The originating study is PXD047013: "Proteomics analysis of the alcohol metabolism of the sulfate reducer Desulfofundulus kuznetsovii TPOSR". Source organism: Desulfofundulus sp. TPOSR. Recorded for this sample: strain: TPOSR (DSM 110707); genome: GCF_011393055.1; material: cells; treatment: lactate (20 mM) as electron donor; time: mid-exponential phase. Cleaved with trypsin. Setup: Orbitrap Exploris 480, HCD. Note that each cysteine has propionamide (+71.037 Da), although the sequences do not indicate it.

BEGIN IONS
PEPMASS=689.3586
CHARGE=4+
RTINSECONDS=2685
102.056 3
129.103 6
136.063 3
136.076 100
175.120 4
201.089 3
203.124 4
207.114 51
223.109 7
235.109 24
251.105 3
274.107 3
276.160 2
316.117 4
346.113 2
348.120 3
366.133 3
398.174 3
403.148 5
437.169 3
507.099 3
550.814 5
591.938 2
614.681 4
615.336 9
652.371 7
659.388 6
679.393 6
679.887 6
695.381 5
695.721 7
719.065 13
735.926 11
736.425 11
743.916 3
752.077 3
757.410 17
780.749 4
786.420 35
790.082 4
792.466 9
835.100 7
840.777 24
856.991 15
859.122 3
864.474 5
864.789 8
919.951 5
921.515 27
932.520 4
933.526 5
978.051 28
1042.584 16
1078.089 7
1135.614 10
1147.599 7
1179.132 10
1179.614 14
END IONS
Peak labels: 175.120 (y1 +R) | 659.388 (y6) | 550.814 (y10^2) | 615.336 (y11^2 +E) | 679.393 (y12^2 +K) | 735.926 (y13^2 +L) | 792.466 (y14^2 +I) | 856.991 (y15^2 +E) | 921.515 (y16^2 +E) | 614.681 (y16^3) | 978.051 (y17^2 +L) | 652.371 (y17^3) | 1042.584 (y18^2 +E) | 695.381 (y18^3) | 1078.089 (y19^2 +A) | 719.065 (y19^3) | 1135.614 (y20^2 +D) | 757.410 (y20^3) | 1179.132 (y21^2 +S) | 786.420 (y21^3) | 840.777 (y22^3 +Y) | 235.109 (b2 +YA) | 398.174 (b3 +Y) | 207.114 (a2) | 201.089 (AE internal) | 223.109 (YS-28 internal) | 251.105 (YS internal) | 274.107 (SDA internal) | 316.117 (DAE internal) | 348.120 (YSD-18 internal) | 366.133 (YSD internal) | 403.148 (SDAE internal) | 437.169 (AYSD internal) | 102.056 (E immonium) | 136.076 (Y immonium) | 695.721 (y18^3 M+1) | 736.425 (y13^2 M+1)
Best match: YAYSDAELEEILKEIGRDGVSIQR, 99%
Formula: C120H192N32O42; Matched intensity: 84%; Bonds covered: 15 of 23; Protein match: DNA gyrase subunit B (gyrB, A0A1M6D121); Protein positions: 547-570; Precursor neutral mass: 2753.405 Da; Order not fixed by the main ion series: Y1-A2, I15-D18, G19-Q23